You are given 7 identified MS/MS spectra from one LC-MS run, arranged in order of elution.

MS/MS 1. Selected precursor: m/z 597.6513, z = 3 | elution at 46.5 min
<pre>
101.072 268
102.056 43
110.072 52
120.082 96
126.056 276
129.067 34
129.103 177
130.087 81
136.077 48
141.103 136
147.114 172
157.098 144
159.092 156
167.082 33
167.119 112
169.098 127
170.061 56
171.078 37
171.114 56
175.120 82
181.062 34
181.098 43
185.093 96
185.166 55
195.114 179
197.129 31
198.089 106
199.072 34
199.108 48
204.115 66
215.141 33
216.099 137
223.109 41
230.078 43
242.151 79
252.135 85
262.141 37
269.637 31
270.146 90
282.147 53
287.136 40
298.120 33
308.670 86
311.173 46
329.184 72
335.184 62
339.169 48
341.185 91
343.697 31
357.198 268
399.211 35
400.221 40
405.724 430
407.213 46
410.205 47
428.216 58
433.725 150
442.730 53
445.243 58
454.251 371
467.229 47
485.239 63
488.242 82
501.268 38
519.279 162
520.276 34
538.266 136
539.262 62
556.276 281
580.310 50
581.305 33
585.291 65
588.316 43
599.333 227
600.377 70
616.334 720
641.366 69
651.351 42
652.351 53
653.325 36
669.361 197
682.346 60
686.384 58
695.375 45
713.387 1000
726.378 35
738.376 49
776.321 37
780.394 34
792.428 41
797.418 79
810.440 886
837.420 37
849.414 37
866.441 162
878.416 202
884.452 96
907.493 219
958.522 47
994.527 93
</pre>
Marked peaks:
147.11  y1 +K
519.28  y5
616.33  y6 +P
308.67  y6^2
713.39  y7 +P
357.20  y7^2
810.44  y8 +P
405.72  y8^2
907.49  y9 +P
454.25  y9^2
994.53  y10 +S
169.10  b2 +AP
270.15  b3 +T
341.19  b4 +A
428.22  b5 +S
556.28  b6 +Q
669.36  b7 +L
797.42  b8 +Q
884.45  b9 +S
129.10  y1-H2O
130.09  y1-NH3
501.27  y5-H2O
695.38  y7-H2O
792.43  y8-H2O
445.24  y9-H2O^2
252.14  b3-H2O
410.21  b5-H2O
538.27  b6-H2O
651.35  b7-H2O
780.39  b8-NH3
866.44  b9-H2O
141.10  a2
242.15  a3
400.22  a5
641.37  a7
157.10  int. SP-CO
167.08  int. SP-H2O
167.12  int. PP-CO
171.11  int. PT-CO
181.10  int. PT-H2O
185.09  int. SP
195.11  int. PP
198.09  int. SQ-H2O
199.11  int. PT
216.10  int. SQ
282.15  int. SPP
287.14  int. ASQ
311.17  int. SQL-H2O
329.18  int. SQL
485.24  int. PTASQ
101.07  Imm-Q
Top candidate: APTASQLQSPPPPPSSTK, 98%
Calculated mass: 1789.9210 Da; Bonds covered: 13 of 17; Protein's organism: Candida albicans

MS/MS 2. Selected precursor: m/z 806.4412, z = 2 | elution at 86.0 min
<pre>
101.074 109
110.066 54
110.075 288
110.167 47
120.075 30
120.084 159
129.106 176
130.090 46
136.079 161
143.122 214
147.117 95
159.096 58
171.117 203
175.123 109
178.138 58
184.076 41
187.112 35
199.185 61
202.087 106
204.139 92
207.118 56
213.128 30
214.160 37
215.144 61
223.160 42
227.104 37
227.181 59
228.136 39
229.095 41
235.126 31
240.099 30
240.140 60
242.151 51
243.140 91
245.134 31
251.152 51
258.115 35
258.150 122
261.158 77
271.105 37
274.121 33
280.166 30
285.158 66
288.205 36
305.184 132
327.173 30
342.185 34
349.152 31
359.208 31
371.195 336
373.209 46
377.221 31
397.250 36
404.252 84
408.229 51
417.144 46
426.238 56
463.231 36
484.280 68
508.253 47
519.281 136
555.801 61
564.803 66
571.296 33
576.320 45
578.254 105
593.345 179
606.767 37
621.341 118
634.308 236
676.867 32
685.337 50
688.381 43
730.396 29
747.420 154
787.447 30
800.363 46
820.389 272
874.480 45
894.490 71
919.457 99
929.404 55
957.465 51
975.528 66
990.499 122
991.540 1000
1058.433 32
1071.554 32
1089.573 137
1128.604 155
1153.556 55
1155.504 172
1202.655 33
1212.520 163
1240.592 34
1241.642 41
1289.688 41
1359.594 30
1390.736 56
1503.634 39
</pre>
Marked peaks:
288.21  y2 +LR
747.42  y6
894.49  y7 +F
991.54  y8 +P
1128.60  y9 +H
564.80  y9^2
371.20  b3 +IEQ
484.28  b4 +L
621.34  b5 +H
730.40  y6-NH3
676.87  y11-NH3^2
593.35  a5
342.19  int. PFP
508.25  int. EQLH
Top candidate: IEQLHPFPYAQLR, 99%
Calculated mass: 1610.8569 Da; Bonds covered: 6 of 12; Protein's organism: Candida albicans

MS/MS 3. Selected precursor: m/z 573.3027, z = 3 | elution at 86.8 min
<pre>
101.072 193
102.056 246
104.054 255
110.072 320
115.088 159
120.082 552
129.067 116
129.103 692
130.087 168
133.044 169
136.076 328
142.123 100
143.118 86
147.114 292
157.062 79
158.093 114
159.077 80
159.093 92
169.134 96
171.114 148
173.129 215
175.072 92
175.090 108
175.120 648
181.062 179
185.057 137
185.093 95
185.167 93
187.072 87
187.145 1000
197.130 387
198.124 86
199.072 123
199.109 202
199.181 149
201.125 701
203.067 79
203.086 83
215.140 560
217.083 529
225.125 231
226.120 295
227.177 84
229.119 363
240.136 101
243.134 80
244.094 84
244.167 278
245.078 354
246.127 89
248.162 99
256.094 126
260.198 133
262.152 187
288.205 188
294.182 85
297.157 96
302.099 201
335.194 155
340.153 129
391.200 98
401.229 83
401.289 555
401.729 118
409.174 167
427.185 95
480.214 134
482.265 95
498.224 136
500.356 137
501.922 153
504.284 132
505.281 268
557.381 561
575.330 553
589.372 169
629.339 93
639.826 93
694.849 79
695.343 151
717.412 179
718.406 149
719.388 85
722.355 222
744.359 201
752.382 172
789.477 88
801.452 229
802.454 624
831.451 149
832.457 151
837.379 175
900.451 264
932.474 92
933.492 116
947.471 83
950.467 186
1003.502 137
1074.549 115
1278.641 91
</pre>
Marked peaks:
175.12  y1 +R
262.15  y2 +S
391.20  y3 +E
504.28  y4 +L
722.36  y6 +SM
837.38  y7 +D
950.47  y8 +L
1278.64  y11 +AEK
639.83  y11^2
752.38  y13^2 +PQ
501.92  y13^3
215.14  b2 +TI
158.09  y1-NH3
694.85  y12-H2O^2
695.34  y12-NH3^2
197.13  b2-H2O
294.18  b3-H2O
187.15  a2
297.16  int. PQA
101.07  Imm-Q
102.06  Imm-E
104.05  Imm-M
Top candidate: TIPQAEKLDSMLESR, 99%
Calculated mass: 1716.8716 Da; Bonds covered: 9 of 14; Protein's organism: Candida albicans
Probably mixed in: DEGVDFFSTK (2+), giving y1 147.11, b2 245.08, y2 248.16, b3 302.10, y3 335.19, y4 482.27, y6 744.36, y8 900.45

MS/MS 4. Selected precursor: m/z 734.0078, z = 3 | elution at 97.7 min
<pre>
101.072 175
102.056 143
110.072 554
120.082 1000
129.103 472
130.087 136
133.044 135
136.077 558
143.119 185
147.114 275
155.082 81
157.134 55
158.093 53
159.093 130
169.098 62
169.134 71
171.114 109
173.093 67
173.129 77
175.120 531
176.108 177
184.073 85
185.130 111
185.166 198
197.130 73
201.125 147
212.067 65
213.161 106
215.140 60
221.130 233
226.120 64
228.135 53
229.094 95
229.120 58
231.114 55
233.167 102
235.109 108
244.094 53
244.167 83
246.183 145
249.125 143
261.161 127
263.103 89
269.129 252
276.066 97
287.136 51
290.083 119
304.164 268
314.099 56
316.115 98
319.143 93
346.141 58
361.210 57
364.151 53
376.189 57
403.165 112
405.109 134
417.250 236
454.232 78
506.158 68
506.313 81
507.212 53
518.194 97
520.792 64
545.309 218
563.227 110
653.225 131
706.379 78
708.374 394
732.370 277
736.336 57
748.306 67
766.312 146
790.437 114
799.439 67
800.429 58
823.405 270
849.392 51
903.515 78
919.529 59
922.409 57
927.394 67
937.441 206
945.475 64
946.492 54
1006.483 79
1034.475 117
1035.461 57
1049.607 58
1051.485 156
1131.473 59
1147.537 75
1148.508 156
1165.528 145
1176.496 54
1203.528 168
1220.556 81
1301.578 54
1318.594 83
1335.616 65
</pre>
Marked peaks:
175.12  y1 +R
304.16  y2 +E
417.25  y3 +I
545.31  y4 +Q
708.37  y5 +Y
823.41  y6 +D
937.44  y7 +N
1051.49  y8 +N
1165.53  y9 +N
1335.62  y11 +GL
249.13  b2 +FT
364.15  b3 +D
653.23  b5 +C[Carbamidomethyl]E
766.31  b6 +I
922.41  b8 +VG
158.09  y1-NH3
287.14  y2-NH3
1034.48  y8-NH3
1147.54  y9-H2O
1148.51  y9-NH3
1318.59  y11-NH3
231.11  b2-H2O
346.14  b3-H2O
748.31  b6-H2O
221.13  a2
403.17  int. C[Carbamidomethyl]EI
405.11  int. DC[Carbamidomethyl]E
506.16  int. TDC[Carbamidomethyl]E
518.19  int. DC[Carbamidomethyl]EI
101.07  Imm-Q
102.06  Imm-E
120.08  Imm-F
133.04  Imm-C(cam)
136.08  Imm-Y
Top candidate: FTDC[Carbamidomethyl]EIVGLNNNDYQIER, 99%
Calculated mass: 2198.9902 Da; Bonds covered: 15 of 17; Protein's organism: Candida albicans

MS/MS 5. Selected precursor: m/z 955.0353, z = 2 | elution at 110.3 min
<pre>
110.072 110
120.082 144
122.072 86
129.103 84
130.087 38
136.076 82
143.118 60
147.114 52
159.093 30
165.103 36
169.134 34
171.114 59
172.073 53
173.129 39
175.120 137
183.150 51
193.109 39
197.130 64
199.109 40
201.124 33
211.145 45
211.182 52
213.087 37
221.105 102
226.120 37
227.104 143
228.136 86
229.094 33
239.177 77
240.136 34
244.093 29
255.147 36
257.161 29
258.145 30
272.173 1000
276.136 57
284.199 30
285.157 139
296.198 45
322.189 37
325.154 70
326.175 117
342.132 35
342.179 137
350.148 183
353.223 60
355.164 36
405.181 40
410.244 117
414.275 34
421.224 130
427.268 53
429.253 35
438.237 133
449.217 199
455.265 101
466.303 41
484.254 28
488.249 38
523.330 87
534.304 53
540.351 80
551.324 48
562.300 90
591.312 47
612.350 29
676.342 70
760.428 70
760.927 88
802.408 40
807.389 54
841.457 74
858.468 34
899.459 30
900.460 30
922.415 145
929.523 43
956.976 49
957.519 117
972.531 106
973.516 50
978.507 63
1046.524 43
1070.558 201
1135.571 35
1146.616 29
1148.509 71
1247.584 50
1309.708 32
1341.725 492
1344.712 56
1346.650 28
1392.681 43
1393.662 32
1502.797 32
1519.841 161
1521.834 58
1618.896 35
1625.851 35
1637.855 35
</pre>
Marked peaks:
175.12  y1 +R
272.17  y2 +P
484.25  y4 +PD
612.35  y5 +K
899.46  y8 +SAE
1046.52  y9 +F
1341.73  y12 +PVV
171.11  b2 +GI
284.20  b3 +I
455.27  b5 +NG
255.15  y2-NH3
438.24  b5-NH3
551.32  b6-NH3
143.12  a2
427.27  a5
285.16  int. ING
296.20  int. PVV
120.08  Imm-F
900.46  y8 13C
Top candidate: GIINGIPVVFSAEKPDPR, 99%
Calculated mass: 1908.0469 Da; Bonds covered: 10 of 17; Protein's organism: Candida albicans
Probably mixed in: FQELGEAYGILSNPESR (2+), giving b2 276.14, b3 405.18, y4 488.25, y7 802.41, y13 1392.68

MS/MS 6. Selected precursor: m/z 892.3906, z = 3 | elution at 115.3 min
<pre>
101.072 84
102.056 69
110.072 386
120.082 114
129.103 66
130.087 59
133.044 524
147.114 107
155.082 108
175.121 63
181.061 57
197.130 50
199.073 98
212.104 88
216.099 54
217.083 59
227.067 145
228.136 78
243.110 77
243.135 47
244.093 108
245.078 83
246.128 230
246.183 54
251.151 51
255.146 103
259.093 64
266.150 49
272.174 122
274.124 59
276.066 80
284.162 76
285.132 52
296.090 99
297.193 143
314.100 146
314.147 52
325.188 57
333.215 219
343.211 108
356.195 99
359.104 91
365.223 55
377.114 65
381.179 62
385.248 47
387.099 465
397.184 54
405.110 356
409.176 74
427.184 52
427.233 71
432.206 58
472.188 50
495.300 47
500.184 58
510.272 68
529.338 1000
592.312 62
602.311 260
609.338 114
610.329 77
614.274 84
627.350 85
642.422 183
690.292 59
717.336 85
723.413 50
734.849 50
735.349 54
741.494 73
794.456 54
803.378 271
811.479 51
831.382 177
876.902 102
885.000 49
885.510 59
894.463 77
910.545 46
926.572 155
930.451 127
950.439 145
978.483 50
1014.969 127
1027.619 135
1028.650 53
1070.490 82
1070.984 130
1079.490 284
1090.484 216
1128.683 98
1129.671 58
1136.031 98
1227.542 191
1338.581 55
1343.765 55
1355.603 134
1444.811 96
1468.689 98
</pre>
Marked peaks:
175.12  y1 +R
272.17  y2 +P
343.21  y3 +A
602.31  y5 +C[Carbamidomethyl]V
717.34  y6 +D
831.38  y7 +N
930.45  y8 +V
1090.48  y9 +C[Carbamidomethyl]
1227.54  y10 +H
614.27  y10^2
1355.60  y11 +Q
1468.69  y12 +L
734.85  y12^2
803.38  y13^2 +H
950.44  y15^2 +FF
1014.97  y16^2 +E
1079.49  y17^2 +E
1136.03  y18^2 +I
245.08  b2 +ED
405.11  b3 +C[Carbamidomethyl]
255.15  y2-NH3
1338.58  y11-NH3
1070.49  y17-H2O^2
1070.98  y17-NH3^2
227.07  b2-H2O
387.10  b3-H2O
500.18  b4-H2O
102.06  a1
217.08  a2
377.11  a3
243.14  int. IE
246.13  int. C[Carbamidomethyl]I-CO
251.15  int. HL
259.09  int. EE
274.12  int. C[Carbamidomethyl]I
276.07  int. DC[Carbamidomethyl]
432.21  int. FFH
101.07  Imm-Q
110.07  Imm-H
120.08  Imm-F
133.04  Imm-C(cam)
735.35  y12^2 13C
Top candidate: EDC[Carbamidomethyl]IEEFFHLQHC[Carbamidomethyl]VNDC[Carbamidomethyl]VAPR, 99%
Calculated mass: 2674.1363 Da; Bonds covered: 17 of 20; Protein's organism: Candida albicans

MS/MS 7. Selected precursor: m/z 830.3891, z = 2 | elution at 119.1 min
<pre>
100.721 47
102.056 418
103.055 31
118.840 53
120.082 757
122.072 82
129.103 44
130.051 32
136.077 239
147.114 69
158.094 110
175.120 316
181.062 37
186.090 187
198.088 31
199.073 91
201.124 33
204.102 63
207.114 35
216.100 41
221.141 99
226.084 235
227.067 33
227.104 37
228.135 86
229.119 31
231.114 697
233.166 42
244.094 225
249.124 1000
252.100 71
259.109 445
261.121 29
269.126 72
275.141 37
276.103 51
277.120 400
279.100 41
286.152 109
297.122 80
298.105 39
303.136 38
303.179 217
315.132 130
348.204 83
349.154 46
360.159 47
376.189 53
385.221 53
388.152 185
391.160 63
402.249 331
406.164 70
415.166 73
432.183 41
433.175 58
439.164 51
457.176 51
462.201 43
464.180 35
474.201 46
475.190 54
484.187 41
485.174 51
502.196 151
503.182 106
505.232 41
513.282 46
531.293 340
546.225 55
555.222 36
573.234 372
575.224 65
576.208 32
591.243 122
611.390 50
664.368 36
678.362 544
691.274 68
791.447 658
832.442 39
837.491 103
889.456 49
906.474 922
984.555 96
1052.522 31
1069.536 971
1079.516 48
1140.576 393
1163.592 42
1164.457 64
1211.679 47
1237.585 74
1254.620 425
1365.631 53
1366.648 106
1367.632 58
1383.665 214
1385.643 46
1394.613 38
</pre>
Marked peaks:
175.12  y1 +R
303.18  y2 +Q
402.25  y3 +V
531.29  y4 +E
678.36  y5 +F
791.45  y6 +L
906.47  y7 +D
1069.54  y8 +Y
1140.58  y9 +A
1254.62  y10 +N
1383.67  y11 +E
277.12  b2 +EF
406.16  b3 +E
591.24  b5 +NA
158.09  y1-NH3
286.15  y2-NH3
385.22  y3-NH3
513.28  y4-H2O
889.46  y7-NH3
1237.59  y10-NH3
1366.65  y11-NH3
259.11  b2-H2O
388.15  b3-H2O
502.20  b4-H2O
503.18  b4-NH3
573.23  b5-H2O
102.06  a1
249.12  a2
186.09  int. NA
201.12  int. DL-CO
216.10  int. EN-CO
226.08  int. EN-H2O
228.14  int. VQ
229.12  int. DL
244.09  int. EN
279.10  int. YD
297.12  int. ENA-H2O
315.13  int. ENA
349.15  int. NAY
376.19  int. DLF
462.20  int. FENA
464.18  int. NAYD
505.23  int. DLFE
120.08  Imm-F
136.08  Imm-Y
Top candidate: EFENAYDLFEVQR, 99%
Calculated mass: 1658.7577 Da; Bonds covered: 11 of 12; Protein's organism: Candida albicans

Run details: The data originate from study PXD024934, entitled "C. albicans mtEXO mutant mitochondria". Material from Candida albicans was analysed. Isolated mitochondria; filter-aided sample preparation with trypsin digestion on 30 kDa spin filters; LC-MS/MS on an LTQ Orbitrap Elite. Recorded for this sample: material: isolated mitochondria; extract: FASP trypsin digest. Proteolytic enzyme: trypsin. Acquisition: HCD on LTQ Orbitrap Elite.